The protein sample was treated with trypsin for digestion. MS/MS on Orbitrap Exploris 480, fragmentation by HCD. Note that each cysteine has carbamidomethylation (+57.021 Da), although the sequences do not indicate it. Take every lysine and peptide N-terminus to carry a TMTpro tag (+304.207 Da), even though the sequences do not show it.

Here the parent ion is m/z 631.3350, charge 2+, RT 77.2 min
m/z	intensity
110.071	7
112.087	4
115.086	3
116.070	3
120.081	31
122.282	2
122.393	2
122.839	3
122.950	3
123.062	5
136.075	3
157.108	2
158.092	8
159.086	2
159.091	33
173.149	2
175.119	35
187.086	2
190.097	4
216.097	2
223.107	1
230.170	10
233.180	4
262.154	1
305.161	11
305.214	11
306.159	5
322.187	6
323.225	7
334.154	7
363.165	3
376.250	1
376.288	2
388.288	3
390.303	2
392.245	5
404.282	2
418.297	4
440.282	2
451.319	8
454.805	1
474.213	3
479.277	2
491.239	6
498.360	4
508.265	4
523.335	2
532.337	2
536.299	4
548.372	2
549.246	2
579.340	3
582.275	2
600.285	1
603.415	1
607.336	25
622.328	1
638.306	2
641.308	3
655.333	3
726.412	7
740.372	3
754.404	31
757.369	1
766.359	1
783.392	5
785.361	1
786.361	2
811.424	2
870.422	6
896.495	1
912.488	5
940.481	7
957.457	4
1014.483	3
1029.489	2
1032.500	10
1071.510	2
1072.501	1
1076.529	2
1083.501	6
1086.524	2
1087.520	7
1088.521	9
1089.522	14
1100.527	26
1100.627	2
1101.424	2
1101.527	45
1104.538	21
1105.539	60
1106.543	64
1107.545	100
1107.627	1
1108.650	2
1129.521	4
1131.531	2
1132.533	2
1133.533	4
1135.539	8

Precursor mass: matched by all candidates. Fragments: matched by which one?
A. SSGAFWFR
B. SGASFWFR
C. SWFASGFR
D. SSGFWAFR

(A)

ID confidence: confident
Peak annotations: [(175.119, "y1"), (322.187, "y2"), (508.265, "y3"), (655.333, "y4"), (783.392, "y6"), (870.422, "y7"), (392.245, "b1"), (479.277, "b2"), (536.299, "b3"), (607.336, "b4"), (754.404, "b5"), (940.481, "b6"), (157.108, "y1-H2O"), (158.092, "y1-NH3"), (305.161, "y2-NH3"), (491.239, "y3-NH3"), (638.306, "y4-NH3"), (766.359, "y6-NH3"), (579.340, "a4"), (726.412, "a5"), (912.488, "a6"), (622.328, "prec-H2O++"), (216.097, "int. SGA"), (363.165, "int. SGAF"), (112.087, "imm. R-NH3"), (120.081, "imm. F"), (159.091, "imm. W"), (305.214, "cleaved tag")]